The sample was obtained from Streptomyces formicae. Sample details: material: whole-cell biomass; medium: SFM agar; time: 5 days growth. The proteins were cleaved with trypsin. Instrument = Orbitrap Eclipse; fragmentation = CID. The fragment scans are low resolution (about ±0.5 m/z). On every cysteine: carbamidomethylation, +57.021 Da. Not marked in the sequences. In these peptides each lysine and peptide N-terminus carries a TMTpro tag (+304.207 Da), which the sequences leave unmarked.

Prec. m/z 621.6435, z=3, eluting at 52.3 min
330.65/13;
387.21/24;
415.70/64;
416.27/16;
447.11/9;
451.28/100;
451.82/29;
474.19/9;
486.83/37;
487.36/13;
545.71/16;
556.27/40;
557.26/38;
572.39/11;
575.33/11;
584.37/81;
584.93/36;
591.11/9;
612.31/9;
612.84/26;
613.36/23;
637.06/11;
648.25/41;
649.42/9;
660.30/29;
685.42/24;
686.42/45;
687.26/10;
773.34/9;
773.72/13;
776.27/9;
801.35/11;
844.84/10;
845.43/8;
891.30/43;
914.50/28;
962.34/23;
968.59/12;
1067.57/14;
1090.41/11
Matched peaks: 591.11 y5, 648.25 y6, 776.27 y7, 891.30 y8, 962.34 y9, 1090.41 y11, 545.71 y11^2, 447.11 b2, 660.30 b5, 773.34 b6, 415.70 b7^2, 451.28 b8^2, 486.83 b9^2, 637.06 b12^2, 844.84 b16^2, 685.42 b13-H2O^2, 649.42 y6 13C
Interpretation: AAAAALGAADQGDDDAR
Reliability: 0.99
Other contenders: none in contention
Modifications: only the fixed ones; Calculated monoisotopic mass: 1861.9091 Da; Intensity explained: 46%; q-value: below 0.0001; Organism: Streptomyces formicae; Measured neutral mass: 1861.909 Da